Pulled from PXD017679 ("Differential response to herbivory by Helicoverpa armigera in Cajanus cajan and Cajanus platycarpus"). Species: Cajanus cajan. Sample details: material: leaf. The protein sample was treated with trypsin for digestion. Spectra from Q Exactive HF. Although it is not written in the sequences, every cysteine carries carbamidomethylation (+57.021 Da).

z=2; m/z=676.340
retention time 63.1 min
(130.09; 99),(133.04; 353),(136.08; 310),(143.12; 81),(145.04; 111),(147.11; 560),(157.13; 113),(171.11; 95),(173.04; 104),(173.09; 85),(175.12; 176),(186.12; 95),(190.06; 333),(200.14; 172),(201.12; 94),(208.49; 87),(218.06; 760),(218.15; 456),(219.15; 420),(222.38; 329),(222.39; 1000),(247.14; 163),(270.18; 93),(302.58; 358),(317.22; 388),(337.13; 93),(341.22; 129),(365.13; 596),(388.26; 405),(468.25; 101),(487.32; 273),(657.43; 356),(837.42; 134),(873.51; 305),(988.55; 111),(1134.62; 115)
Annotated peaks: y1-NH3 = 130.09; a1 = 133.04; int(GI-CO) = 143.12; y1 = 147.11; int(GI) = 171.11; a2 = 190.06; y2-H2O = 200.14; y2-NH3 = 201.12; b2 = 218.06; y2 = 218.15; int(GIV) = 270.18; y3 = 317.22; a3 = 337.13; int(GIVA) = 341.22; b3 = 365.13; y4 = 388.26; y5 = 487.32; y7 = 657.43; y9 = 873.51; y11 = 1134.62
Leading candidate: CGFNSEGIVAVAK, 0.99
Formula: C58H94N16O19S; Calculated mass: 1350.6602 Da; Protein: Dihydroorotate dehydrogenase (quinone), mitochondrial (KK1_008420, A0A151TQ97); Location: 187-199; Protein's organism: Cajanus cajan; Measured neutral mass: 1350.665 Da; Order taken from the database: C1-G2, S5-E6, G7-I8